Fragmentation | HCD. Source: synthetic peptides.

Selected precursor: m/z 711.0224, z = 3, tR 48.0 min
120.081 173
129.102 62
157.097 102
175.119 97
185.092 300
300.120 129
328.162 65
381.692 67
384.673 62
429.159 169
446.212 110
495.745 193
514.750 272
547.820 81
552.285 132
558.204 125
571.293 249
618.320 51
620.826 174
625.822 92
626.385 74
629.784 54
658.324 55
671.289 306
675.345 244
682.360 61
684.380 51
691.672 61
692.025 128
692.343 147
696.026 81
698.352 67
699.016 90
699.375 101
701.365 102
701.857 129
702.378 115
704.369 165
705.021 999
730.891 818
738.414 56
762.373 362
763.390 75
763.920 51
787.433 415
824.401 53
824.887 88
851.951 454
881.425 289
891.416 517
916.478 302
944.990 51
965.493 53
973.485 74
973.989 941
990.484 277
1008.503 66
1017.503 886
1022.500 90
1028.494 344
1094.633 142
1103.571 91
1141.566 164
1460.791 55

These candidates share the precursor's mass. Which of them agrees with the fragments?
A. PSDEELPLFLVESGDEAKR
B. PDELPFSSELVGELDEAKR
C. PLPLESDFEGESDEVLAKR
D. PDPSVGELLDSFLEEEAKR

Best fit: A

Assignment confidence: 99%
Explained peaks:
120.081,immonium F
157.097,a2
175.119,y1
185.092,b2
300.120,b3
381.692,y7^2+
429.159,b4
446.212,y8^2+
495.745,y9^2+
552.285,y10^2+
558.204,b5
618.320,y5
625.822,y11^2+
671.289,b6
675.345,y6
682.360,y12^2+
705.021,parent-H2O^3+
730.891,y13^2+
762.373,y7
787.433,y14^2+
851.951,y15^2+
881.425,b8
891.416,y8
916.478,y16^2+
973.989,y17^2+
990.484,y9
1008.503,y18-H2O^2+
1017.503,y18^2+
1028.494,b9
1103.571,y10